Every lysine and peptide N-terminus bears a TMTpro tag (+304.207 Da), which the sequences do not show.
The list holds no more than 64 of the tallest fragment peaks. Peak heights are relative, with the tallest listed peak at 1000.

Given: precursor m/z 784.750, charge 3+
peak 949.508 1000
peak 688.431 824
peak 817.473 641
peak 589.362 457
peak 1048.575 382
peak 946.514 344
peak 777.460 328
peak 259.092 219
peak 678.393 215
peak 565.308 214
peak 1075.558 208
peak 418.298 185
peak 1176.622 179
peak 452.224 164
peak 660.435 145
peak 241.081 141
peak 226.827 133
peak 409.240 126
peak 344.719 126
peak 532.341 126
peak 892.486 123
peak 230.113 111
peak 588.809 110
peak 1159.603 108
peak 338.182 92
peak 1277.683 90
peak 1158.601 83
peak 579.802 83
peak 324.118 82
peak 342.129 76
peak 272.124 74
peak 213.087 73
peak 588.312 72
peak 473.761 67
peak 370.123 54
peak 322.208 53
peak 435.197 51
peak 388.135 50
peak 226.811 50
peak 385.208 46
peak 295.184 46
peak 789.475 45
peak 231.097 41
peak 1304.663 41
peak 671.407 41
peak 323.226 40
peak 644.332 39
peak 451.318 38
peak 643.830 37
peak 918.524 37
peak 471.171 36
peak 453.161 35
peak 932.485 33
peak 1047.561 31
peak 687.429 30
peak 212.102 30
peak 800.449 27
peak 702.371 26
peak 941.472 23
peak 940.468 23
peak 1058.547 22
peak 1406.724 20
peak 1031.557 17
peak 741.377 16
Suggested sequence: LNGVEEETQVGDVLLNYR (prob. 0.99)
Monoisotopic mass: 2351.2293 Da; Backbone bonds with an ion: 15 of 17; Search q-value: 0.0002; Protein: Transporter (Bd0260, Q6MR39); Protein positions: 84-101; Taxon: Bdellovibrio bacteriovorus
Peak annotations: y(2)+ +YR = 338.18, y(3)+ +N = 452.22, y(4)+ +L = 565.31, y(5)+ +L = 678.39, y(6)+ +V = 777.46, y(7)+ +D = 892.49, y(8)+ +G = 949.51, y(9)+ +V = 1048.58, y(11)+ +TQ = 1277.68, y(12)+ +E = 1406.72, b(1)+ +L = 418.30, b(2)+ +N = 532.34, b(3)+ +G = 589.36, b(4)+ +V = 688.43, b(5)+ +E = 817.47, b(6)+ +E = 946.51, b(7)+ +E = 1075.56, b(9)+ +TQ = 1304.66, y(3)-NH3+ = 435.20, y(8)-NH3+ = 932.49, y(9)-NH3+ = 1031.56, b(4)-NH3+ = 671.41, b(5)-NH3+ = 800.45, b(8)-H2O+ = 1158.60, a(4)+ = 660.44, a(5)+ = 789.48, a(6)+ = 918.52, a(7)+ = 1047.56, p++ = 1176.62, int TQ-H2O = 212.10, int ET-H2O = 213.09, int TQ = 230.11, int ET = 231.10, int EE-H2O = 241.08, int EE = 259.09, int VGD = 272.12, int EEE-H2O = 370.12, int GDVL = 385.21, int EEE = 388.14, b(8)-H2O+ 13C = 1159.60

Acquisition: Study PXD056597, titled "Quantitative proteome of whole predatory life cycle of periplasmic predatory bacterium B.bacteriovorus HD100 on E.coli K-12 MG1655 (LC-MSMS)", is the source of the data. organism=Bdellovibrio bacteriovorus HD100. Conditions of this sample: strain: HD100 and K-12 MG1655; material: cell pellet; genotype: wild type; medium: Ca/HEPES buffer. Enzyme used for proteolysis: trypsin. The instrument was Orbitrap Fusion Lumos.